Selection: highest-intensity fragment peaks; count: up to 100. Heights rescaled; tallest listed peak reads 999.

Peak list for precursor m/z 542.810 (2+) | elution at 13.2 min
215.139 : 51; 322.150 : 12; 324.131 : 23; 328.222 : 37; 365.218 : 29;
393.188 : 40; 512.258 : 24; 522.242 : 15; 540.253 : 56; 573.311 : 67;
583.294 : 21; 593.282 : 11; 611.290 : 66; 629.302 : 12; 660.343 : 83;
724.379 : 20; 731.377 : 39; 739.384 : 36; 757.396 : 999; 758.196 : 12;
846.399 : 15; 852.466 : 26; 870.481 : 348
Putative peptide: TIIPSHAFAK [0.99]
Modified residues: none
Elemental formula: C51H81N13O13
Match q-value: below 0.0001
Order taken from the database: T1-I2, H6-A7, F8-K10
Matched peaks:
m/z 365.218: y3
m/z 573.311: y5
m/z 660.343: y6
m/z 757.396: y7
m/z 870.481: y8
m/z 215.139: b2
m/z 328.222: b3
m/z 739.384: y7-H2O
m/z 852.466: y8-H2O
m/z 322.150: internal PSH
m/z 393.188: internal PSHA
m/z 540.253: internal PSHAF
m/z 611.290: internal PSHAFA

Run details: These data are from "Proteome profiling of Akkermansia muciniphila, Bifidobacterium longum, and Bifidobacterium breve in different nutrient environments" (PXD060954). Sample source (organism): Akkermansia muciniphila ATCC BAA-835. Experimental condition: strain: ATCC BAA-835; treatment: monoculture; medium: BHI base medium; material: cell pellet; time: 24 h. Digested with trypsin. Acquired on timsTOF Pro.